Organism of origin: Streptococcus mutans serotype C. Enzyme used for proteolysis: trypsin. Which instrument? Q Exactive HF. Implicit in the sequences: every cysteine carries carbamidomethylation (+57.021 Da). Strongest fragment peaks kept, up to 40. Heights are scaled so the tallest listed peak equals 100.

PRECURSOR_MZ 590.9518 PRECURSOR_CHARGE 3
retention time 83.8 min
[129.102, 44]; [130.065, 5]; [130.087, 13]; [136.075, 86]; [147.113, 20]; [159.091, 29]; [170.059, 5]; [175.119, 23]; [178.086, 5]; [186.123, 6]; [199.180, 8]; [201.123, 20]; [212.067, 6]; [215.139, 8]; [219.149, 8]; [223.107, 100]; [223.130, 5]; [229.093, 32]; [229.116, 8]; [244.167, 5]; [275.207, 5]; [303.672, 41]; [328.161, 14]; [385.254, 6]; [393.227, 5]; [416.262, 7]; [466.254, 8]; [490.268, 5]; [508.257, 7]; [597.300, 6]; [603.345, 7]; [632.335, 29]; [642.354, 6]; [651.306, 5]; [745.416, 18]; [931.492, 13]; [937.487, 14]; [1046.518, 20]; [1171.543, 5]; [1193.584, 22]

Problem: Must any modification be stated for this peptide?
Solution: No modification to report.

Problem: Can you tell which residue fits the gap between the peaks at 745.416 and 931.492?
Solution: They sit 186.076 apart, and that matches tryptophan (W) (residue mass 186.079).

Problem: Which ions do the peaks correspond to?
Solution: a2 = 223.107, imm(Y) = 136.075, y1-H2O = 129.102, internal NN = 229.093, imm(W) = 159.091, y5 = 632.335, y9 = 1193.584, y8 = 1046.518, y1 = 147.113, y6 = 745.416, internal NNV = 328.161, y1-NH3 = 130.087, y7 = 931.492, y7^2 = 466.254, y3-H2O = 385.254, y9^2 = 597.300, y2 = 275.207

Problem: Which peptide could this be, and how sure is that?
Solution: SYNNVFDWLNDQKK (99%)

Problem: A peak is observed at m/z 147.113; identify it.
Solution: The peak at m/z 147.113 belongs to y1, i.e. the last residue (K), charge 1+.

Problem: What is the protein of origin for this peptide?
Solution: BglB (bglB, Q9KJ79), residues 490 to 503 (not unique: other genes encoding it, 1).